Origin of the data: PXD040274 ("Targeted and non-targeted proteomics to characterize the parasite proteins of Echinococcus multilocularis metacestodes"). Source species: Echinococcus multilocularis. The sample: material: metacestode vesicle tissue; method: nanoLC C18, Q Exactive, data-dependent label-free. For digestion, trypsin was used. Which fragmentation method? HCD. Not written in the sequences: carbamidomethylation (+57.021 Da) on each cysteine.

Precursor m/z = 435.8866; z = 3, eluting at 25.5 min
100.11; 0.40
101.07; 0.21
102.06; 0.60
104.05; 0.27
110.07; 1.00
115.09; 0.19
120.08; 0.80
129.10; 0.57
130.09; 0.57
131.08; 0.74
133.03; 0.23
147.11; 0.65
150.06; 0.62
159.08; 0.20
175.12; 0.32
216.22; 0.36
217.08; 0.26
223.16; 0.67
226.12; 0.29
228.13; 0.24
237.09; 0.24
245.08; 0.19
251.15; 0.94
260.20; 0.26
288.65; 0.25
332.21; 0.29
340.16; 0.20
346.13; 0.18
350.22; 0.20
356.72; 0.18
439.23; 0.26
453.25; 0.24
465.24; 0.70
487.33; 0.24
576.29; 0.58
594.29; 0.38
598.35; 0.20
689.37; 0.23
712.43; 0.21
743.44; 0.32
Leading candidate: SATDELIHYTR (prob. 99%)
Modifications: none; Molecular formula: C56H88N16O20; Mass error: +1.4 ppm; Explained intensity: 28%; Bond coverage: 5 of 10; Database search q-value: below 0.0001; Observed mass: 1304.638 Da
Matched peaks: 175.12 y1; 439.23 y3; 576.29 y4; 288.65 y4++; 689.37 y5; 159.08 b2; 131.08 a2; 346.13 TDE internal; 102.06 imm. E; 110.07 imm. H
Likely interfering peptide: HLVDEPQNLIK/3 at m/z 435.91, with 147.11 y1; 251.15 b2; 260.20 y2; 350.22 b3; 465.24 b4; 487.33 y4; 594.29 b5; 712.43 y6